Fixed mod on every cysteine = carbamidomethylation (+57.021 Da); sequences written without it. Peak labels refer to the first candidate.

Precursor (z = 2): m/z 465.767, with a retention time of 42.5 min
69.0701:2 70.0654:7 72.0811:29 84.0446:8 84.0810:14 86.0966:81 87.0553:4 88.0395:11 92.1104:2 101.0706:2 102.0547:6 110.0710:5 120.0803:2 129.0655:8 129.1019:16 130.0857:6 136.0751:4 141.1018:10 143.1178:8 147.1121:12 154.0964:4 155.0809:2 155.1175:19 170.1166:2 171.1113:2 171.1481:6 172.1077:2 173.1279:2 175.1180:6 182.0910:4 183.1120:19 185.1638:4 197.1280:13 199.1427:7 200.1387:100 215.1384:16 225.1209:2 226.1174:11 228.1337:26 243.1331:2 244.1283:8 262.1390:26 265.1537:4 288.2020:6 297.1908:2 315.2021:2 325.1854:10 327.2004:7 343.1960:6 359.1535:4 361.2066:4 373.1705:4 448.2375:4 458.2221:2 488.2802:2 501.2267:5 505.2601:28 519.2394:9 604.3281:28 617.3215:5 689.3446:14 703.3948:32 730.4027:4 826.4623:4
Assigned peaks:
  147.1121 y1 +K
  262.1390 y2 +D
  361.2066 y3 +V
  448.2375 y4 +S
  505.2601 y5 +G
  604.3281 y6 +V
  703.3948 y7 +V
  228.1337 b2 +NI
  327.2004 b3 +V
  129.1019 y1-H2O
  130.0857 y1-NH3
  244.1283 y2-H2O
  343.1960 y3-H2O
  87.0553 a1
  200.1387 a2
  171.1481 VV-CO internal
  199.1427 VV internal
  359.1535 GSVD internal
  72.0811 imm. V
  84.0810 imm. K-NH3
  86.0966 imm. L/I
  88.0395 imm. D
Call: NIVVGSVDK, almost certain
Molecular formula: C40H71N11O14
Intensity explained: 65%
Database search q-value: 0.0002

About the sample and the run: The sample was prepared from Mytilus edulis. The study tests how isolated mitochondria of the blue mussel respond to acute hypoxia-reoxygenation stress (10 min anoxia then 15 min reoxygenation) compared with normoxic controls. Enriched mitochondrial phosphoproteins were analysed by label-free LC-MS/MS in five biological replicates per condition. Experimental condition: material: digestive gland mitochondria; extract: phosphoprotein enrichment; treatment: hypoxia-reoxygenation (10 min anoxia, 15 min reoxygenation). Proteins were cut into peptides with trypsin. Acquisition was done on Q Exactive.